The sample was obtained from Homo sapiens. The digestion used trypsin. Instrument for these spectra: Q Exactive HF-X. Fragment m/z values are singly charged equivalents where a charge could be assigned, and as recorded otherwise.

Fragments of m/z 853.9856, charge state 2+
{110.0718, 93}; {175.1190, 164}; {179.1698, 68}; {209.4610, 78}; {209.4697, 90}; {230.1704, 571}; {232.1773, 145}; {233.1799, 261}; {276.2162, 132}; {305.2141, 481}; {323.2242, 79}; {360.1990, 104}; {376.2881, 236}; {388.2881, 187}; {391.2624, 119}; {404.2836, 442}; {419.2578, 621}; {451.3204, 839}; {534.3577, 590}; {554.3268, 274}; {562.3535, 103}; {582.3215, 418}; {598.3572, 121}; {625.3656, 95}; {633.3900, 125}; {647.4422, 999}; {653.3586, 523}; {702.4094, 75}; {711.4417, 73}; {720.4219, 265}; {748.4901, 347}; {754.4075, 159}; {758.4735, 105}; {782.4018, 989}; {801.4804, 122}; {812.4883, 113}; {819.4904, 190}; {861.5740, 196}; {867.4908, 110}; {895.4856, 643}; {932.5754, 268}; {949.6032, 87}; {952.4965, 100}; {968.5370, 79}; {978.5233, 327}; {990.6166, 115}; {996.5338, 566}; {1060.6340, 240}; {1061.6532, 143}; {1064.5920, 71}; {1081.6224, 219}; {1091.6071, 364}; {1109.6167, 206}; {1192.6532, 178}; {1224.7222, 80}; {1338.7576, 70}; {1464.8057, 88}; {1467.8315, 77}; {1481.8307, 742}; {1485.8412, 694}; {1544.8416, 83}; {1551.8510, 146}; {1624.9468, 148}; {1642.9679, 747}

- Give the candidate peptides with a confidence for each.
  (tmtpro)-NYAELTIM(ox)K(tmtpro) (confident)

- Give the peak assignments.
  y1 (451.3204) | y2 (598.3572) | y3 (711.4417) | y4 (812.4883) | b1 (419.2578) | b2 (582.3215) | b3 (653.3586) | b4 (782.4018) | b5 (895.4856) | b6 (996.5338) | b7 (1109.6167) | y2-CH4SO (534.3577) | y3-CH4SO (647.4422) | y4-CH4SO (748.4901) | y5-CH4SO (861.5740) | y6-CH4SO (990.6166) | y7-CH4SO (1061.6532) | y8-CH4SO (1224.7222) | b6-H2O (978.5233) | b7-H2O (1091.6071) | b8-CH4SO (1192.6532) | a1 (391.2624) | a2 (554.3268) | a3 (625.3656) | a4 (754.4075) | a5 (867.4908) | a6 (968.5370) | a7 (1081.6224) | intact tag (305.2141)